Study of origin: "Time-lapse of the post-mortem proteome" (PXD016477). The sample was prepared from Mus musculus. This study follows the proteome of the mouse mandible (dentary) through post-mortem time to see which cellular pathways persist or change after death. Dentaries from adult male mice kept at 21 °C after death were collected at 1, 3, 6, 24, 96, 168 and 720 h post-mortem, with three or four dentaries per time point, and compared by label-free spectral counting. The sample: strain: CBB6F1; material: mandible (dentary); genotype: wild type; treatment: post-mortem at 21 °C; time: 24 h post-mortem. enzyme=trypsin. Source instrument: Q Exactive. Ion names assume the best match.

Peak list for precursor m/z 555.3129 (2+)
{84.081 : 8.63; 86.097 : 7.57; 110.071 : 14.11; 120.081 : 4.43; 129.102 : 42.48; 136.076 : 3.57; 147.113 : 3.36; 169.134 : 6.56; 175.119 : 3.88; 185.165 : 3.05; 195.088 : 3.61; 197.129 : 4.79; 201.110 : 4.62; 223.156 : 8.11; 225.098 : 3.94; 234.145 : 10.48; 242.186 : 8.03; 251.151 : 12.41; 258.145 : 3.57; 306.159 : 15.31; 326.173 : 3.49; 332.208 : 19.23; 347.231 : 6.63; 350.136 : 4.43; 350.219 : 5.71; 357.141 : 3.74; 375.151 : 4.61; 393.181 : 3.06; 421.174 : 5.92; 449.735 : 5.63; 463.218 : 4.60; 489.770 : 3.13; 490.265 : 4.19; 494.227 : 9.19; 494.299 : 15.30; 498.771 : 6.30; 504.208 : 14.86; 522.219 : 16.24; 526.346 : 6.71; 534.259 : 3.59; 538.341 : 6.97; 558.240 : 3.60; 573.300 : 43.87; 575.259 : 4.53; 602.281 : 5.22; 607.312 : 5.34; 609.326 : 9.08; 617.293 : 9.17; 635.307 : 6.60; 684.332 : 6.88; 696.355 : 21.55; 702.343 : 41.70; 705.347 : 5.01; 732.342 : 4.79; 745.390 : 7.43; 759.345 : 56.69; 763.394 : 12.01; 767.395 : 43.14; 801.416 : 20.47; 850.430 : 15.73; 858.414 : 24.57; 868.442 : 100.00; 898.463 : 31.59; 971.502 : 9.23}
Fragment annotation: 147.113 -> y1 +K; 234.145 -> y2 +S; 347.231 -> y3 +I; 494.299 -> y4 +F; 609.326 -> y5 +D; 696.355 -> y6 +S; 767.395 -> y7 +A; 868.442 -> y8 +T; 498.771 -> y9^2 +K; 242.186 -> b2 +LK; 763.394 -> b7; 129.102 -> y1-H2O; 850.430 -> y8-H2O; 489.770 -> y9-H2O^2; 490.265 -> y9-NH3^2; 745.390 -> b7-H2O; 350.136 -> int SDF; 375.151 -> int TASD; 421.174 -> int ASDF; 463.218 -> int SDFI; 84.081 -> K-NH3 immonium; 86.097 -> L/I immonium; 120.081 -> F immonium
Call: LKTASDFISK
Assignment confidence: 0.99
Chemical formula: C50H84N12O16; Theoretical neutral mass: 1108.6128 Da; Matched intensity: 43%; Bond coverage: 9 of 9; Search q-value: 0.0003; Measured neutral mass: 1108.611 Da; Specificity: one end was not made by the enzyme; Stretches of unproven order: none